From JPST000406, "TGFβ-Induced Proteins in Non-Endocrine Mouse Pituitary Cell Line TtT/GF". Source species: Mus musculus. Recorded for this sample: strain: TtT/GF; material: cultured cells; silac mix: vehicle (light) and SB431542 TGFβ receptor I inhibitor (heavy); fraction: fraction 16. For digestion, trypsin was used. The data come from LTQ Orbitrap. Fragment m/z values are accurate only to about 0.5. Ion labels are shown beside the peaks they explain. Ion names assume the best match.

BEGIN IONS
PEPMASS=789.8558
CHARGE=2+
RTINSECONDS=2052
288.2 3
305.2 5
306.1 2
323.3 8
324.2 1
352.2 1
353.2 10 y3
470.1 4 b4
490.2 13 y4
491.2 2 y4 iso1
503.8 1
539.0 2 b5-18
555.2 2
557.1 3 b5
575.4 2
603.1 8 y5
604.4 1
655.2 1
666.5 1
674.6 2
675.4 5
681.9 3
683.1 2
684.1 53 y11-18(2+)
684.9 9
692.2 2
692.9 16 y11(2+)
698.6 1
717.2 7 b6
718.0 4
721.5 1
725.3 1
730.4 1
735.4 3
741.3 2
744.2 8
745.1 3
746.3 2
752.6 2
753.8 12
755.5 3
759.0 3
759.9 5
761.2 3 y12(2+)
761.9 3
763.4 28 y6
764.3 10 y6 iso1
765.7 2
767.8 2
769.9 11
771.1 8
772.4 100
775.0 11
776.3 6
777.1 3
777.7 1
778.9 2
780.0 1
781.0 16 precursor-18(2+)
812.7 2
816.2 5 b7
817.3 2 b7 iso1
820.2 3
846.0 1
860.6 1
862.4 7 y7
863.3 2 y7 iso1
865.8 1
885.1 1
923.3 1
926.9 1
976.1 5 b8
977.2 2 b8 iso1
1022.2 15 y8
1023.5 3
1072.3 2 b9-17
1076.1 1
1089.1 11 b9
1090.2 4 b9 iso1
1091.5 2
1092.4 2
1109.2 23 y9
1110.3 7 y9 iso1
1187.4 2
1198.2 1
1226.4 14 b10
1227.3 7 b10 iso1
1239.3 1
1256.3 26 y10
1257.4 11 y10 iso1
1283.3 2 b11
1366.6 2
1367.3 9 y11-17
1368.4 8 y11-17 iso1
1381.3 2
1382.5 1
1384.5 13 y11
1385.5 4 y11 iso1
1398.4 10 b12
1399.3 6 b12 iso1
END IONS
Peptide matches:
1. GHQFSC(cam)VC(cam)LHGDR(+6) | 99%
Modified residues: carbamidomethylation on C6, carbamidomethylation on C8 and a heavy SILAC label on R13; Monoisotopic mass: 1577.6923 Da; Intensity explained: 57%; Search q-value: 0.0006; Protein's organism: Mus musculus; Precursor neutral mass: 1577.697 Da; Stretches of unproven order: none